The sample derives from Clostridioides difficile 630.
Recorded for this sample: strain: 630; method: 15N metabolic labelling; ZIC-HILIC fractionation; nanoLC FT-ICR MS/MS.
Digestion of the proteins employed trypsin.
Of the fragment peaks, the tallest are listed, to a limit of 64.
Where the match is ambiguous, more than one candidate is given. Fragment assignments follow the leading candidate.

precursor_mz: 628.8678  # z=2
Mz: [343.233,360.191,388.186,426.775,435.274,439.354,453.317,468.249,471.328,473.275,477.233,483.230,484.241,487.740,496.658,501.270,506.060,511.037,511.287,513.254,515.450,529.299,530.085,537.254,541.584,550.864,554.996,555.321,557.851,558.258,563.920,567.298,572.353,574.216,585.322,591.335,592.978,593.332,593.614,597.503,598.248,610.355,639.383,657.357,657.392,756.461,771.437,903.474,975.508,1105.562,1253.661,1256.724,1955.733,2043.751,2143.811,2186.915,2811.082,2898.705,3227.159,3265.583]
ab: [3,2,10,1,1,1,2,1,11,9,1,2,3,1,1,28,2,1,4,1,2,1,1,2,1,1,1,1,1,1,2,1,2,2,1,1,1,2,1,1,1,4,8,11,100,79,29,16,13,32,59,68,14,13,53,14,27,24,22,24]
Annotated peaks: {"343.233": "y3 +PVK", "471.328": "y4 +K", "657.392": "y6 +GE", "756.461": "y7 +V", "435.274": "y8++ +L", "388.186": "b3 +(pyro)-QYL", "501.270": "b4 +L", "657.357": "b6 +VG", "453.317": "y4-H2O", "639.383": "y6-H2O", "484.241": "b4-NH3", "360.191": "a3", "473.275": "a4", "1256.724": "precursor"}
Likeliest peptide: (pyro)-QYLLVGEKPVK 99%
PTMs: cyclisation to pyroglutamate on the N-terminus | Calculated mass: 1255.7176 Da | Precursor mass error: +2.7 ppm | Share of listed intensity explained: 46% | Bond coverage: 6 of 10 | Protein: ABC-type transport system, oligopeptide-family solute-binding protein (appA, Q183A6) | Location: 134-144 | Species: Clostridioides difficile | Measured neutral mass: 1255.721 Da | Order not fixed by the main ion series: Q1-L3, P9-K11